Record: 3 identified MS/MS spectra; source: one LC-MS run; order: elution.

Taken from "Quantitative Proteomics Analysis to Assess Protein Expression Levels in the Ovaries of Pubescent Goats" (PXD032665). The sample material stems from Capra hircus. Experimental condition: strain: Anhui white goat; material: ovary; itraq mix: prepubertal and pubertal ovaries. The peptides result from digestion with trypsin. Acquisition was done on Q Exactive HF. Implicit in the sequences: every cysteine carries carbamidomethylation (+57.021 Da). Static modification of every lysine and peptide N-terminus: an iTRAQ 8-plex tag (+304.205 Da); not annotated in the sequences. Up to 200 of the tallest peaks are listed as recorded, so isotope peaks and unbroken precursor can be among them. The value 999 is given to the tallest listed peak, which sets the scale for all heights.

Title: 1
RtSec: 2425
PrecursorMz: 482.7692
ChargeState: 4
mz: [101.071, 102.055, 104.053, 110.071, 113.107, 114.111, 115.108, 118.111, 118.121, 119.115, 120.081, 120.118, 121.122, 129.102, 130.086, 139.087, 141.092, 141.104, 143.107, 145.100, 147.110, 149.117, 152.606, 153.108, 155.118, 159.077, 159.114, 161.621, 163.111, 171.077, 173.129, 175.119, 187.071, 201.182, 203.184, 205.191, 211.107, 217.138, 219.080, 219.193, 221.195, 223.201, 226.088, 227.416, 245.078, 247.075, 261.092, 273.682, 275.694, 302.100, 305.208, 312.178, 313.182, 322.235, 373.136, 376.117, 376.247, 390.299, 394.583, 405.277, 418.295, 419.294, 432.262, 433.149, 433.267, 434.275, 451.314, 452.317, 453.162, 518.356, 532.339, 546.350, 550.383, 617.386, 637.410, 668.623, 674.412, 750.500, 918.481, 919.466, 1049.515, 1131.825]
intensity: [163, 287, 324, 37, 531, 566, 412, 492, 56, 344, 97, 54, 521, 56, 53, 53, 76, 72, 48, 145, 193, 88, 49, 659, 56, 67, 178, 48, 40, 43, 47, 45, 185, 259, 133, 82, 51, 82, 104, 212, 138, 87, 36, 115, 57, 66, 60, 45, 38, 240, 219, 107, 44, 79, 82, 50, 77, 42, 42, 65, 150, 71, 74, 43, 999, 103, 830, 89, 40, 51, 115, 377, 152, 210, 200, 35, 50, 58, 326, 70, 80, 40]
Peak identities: 451.31 (y1 +K), 550.38 (y2 +V), 275.69 (y2++), 637.41 (y3 +S), 750.50 (y4 +I), 433.27 (b1 +Q), 546.35 (b2 +L), 617.39 (b3 +A), 674.41 (b4 +G), 918.48 (b6 +ED), 1049.52 (b7 +M), 405.28 (a1), 518.36 (a2), 376.12 (EDM internal), 101.07 (immonium Q), 102.06 (immonium E), 104.05 (immonium M), 305.21 (tag ion), 113.11 (reporter ion), 114.11 (reporter ion), 115.11 (reporter ion), 118.11 (reporter ion), 118.12 (reporter ion), 119.12 (reporter ion), 120.12 (reporter ion), 121.12 (reporter ion), 434.28 (b1 isotope), 452.32 (y1 isotope)
Best hit: QLAGEDMEISVK (firm)
Bond coverage: 10 of 11

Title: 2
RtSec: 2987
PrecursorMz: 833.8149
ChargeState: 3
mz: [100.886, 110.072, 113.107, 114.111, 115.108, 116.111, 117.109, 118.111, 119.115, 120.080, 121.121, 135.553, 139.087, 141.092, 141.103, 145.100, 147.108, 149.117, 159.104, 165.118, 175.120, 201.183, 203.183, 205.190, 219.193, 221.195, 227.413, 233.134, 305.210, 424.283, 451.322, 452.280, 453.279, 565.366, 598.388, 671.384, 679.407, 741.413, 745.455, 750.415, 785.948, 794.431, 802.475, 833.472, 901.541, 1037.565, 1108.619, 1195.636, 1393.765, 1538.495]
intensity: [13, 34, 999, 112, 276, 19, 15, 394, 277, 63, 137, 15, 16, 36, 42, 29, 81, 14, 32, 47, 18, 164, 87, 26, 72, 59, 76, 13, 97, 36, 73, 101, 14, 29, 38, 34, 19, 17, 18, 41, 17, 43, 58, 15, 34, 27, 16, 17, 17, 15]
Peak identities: 451.32 (y1 +K), 598.39 (y2 +F), 745.46 (y3 +F), 802.48 (y4 +G), 901.54 (y5 +V), 452.28 (b1 +F), 565.37 (b2 +I), 679.41 (b3 +N), 794.43 (b4 +D), 671.38 (b6++ +KD), 750.42 (b8++ +AS), 741.41 (b8-H2O++), 424.28 (a1), 305.21 (tag ion), 113.11 (reporter ion), 114.11 (reporter ion), 115.11 (reporter ion), 116.11 (reporter ion), 117.11 (reporter ion), 118.11 (reporter ion), 119.12 (reporter ion), 121.12 (reporter ion), 453.28 (b1 isotope)
Best hit: FINDKDASVVGFFK (firm)
Bond coverage: 11 of 13

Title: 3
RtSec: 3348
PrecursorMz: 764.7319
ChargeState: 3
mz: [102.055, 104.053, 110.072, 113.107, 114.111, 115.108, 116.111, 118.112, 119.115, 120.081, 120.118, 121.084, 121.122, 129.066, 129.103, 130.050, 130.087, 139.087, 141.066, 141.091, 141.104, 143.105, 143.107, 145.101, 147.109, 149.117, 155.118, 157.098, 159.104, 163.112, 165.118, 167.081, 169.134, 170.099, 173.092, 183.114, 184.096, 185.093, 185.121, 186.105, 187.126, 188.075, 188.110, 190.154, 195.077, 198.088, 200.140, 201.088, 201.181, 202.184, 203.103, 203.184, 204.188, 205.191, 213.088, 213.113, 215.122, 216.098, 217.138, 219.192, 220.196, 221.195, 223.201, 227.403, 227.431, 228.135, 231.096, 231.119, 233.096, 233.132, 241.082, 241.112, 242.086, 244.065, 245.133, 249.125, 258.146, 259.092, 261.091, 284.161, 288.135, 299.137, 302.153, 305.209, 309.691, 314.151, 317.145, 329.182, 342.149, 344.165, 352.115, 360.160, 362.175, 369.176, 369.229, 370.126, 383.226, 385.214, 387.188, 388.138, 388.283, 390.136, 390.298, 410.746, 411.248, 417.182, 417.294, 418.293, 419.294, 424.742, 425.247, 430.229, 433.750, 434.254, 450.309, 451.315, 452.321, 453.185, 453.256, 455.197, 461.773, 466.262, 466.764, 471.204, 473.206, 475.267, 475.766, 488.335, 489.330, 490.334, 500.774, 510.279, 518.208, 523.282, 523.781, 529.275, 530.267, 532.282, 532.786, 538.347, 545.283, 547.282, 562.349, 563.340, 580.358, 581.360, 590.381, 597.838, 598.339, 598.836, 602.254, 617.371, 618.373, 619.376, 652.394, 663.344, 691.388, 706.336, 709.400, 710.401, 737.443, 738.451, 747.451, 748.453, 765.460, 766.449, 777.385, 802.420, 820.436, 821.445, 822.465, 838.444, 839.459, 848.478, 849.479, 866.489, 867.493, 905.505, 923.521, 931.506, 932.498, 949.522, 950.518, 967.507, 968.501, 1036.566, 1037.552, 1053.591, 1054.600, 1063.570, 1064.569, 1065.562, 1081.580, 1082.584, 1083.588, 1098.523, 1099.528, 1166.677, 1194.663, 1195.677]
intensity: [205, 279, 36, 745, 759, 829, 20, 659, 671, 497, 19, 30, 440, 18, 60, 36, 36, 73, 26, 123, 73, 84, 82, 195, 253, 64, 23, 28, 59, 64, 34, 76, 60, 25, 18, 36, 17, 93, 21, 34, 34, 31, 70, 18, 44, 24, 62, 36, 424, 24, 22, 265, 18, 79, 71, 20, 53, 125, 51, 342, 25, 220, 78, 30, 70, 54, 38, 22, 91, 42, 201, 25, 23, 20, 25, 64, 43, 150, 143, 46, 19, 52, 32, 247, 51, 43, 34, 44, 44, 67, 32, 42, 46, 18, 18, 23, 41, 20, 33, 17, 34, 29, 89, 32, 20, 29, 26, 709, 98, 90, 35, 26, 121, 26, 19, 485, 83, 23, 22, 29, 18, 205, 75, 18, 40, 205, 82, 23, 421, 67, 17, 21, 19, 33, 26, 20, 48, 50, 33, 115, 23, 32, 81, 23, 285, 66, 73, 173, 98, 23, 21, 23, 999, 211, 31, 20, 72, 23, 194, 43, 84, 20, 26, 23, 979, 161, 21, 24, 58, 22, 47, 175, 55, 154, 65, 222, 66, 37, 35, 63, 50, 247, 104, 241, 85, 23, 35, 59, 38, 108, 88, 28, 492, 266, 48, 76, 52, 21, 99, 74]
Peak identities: 451.32 (y1 +K), 580.36 (y2 +E), 709.40 (y3 +E), 838.44 (y4 +E), 1098.52 (y6 +ME), 418.29 (b1 +I), 489.33 (b2 +A), 618.37 (b3 +E), 866.49 (b5 +FT), 1081.58 (b7 +TN), 1194.66 (b8 +L), 562.35 (y2-H2O), 691.39 (y3-H2O), 820.44 (y4-H2O), 848.48 (b5-H2O), 949.52 (b6-H2O), 1063.57 (b7-H2O), 390.30 (a1), 590.38 (a3), 173.09 (AE-CO internal), 185.09 (TT-H2O internal), 198.09 (TN-H2O internal), 200.14 (NL-CO internal), 201.09 (AE internal), 203.10 (TT internal), 216.10 (TN internal), 217.14 (LM-CO internal), 228.14 (NL internal), 231.10 (EE-CO internal), 233.10 (ME-CO internal), 241.08 (EE-H2O internal), 245.13 (LM internal), 249.13 (FT internal), 259.09 (EE internal), 261.09 (ME internal), 317.15 (TTN internal), 329.18 (TNL internal), 430.23 (TTNL internal), 102.06 (immonium E), 104.05 (immonium M), 305.21 (tag ion), 113.11 (reporter ion), 114.11 (reporter ion), 115.11 (reporter ion), 116.11 (reporter ion), 118.11 (reporter ion), 119.12 (reporter ion), 120.12 (reporter ion), 121.12 (reporter ion), 242.09 (EE-H2O internal isotope), 419.29 (b1 isotope), 452.32 (y1 isotope), 490.33 (b2 isotope), 581.36 (y2 isotope), 619.38 (b3 isotope), 710.40 (y3 isotope), 821.45 (y4-H2O isotope), 849.48 (b5-H2O isotope), 867.49 (b5 isotope), 950.52 (b6-H2O isotope), 1064.57 (b7-H2O isotope), 1082.58 (b7 isotope), 1083.59 (b7 2nd isotope), 1099.53 (y6 isotope)
Best hit: IAEFTTNLMEEEEK (firm)
Bond coverage: 10 of 13